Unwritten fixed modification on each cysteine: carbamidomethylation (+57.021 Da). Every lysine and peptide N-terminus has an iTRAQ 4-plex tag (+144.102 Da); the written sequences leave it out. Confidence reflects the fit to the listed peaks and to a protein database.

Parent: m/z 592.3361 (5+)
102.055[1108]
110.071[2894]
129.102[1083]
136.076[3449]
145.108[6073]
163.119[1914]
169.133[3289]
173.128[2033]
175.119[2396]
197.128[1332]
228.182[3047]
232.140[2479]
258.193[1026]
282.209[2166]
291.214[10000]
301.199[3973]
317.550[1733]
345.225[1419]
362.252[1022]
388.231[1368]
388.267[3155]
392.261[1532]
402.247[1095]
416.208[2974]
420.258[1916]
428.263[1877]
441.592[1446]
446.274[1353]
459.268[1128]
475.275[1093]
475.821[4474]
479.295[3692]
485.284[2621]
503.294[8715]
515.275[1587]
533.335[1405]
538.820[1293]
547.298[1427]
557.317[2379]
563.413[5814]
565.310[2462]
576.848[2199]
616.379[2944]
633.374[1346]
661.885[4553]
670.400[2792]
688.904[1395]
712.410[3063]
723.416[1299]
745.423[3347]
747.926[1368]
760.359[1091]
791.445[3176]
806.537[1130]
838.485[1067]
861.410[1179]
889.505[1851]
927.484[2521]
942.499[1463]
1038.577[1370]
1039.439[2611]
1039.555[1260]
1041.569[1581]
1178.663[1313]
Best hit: SLTGIEYKPVSATGAEDKDKK
How sure: 90%
Modified residues: only the fixed ones; Precursor error: -8.4 ppm; Matched intensity: 60%; Backbone bonds with an ion: 16 of 20; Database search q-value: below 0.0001; Protein match: Bifunctional glutamate/proline--tRNA ligase (Eprs1, Q8CGC7); Position in protein: 944-964; Measured neutral mass: 2956.644 Da; Order taken from the database: Y7-K8, P9-V10, A15-E16, K18-D19
Ion assignments:
291.21,y1 +K
563.41,y2 +K
282.21,y2(2+)
475.82,y4(2+) +KD
317.55,y4(3+)
533.34,y5(2+) +D
633.37,y7(2+) +AE
661.89,y8(2+) +G
441.59,y8(3+)
712.41,y9(2+) +T
475.28,y9(3+)
747.93,y10(2+) +A
791.45,y11(2+) +S
889.51,y13(2+) +PV
232.14,b1 +S
345.23,b2 +L
446.27,b3 +T
503.29,b4 +G
616.38,b5 +I
745.42,b6 +E
688.90,b10(2+)
428.26,b3-H2O
485.28,b4-H2O
723.42,b11-H2O(2+)
169.13,int. PV-CO
197.13,int. PV
388.23,int. DK
547.30,int. EYK-H2O
565.31,int. EYK
102.06,immonium E
136.08,immonium Y
145.11,intact tag

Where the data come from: Sample from Mus musculus. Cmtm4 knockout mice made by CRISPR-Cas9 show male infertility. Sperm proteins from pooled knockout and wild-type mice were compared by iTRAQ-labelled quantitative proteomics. Sample details: material: sperm; itraq mix: Cmtm4 knockout and wild type. Proteins were proteolysed with trypsin. The spectra were recorded on Q Exactive.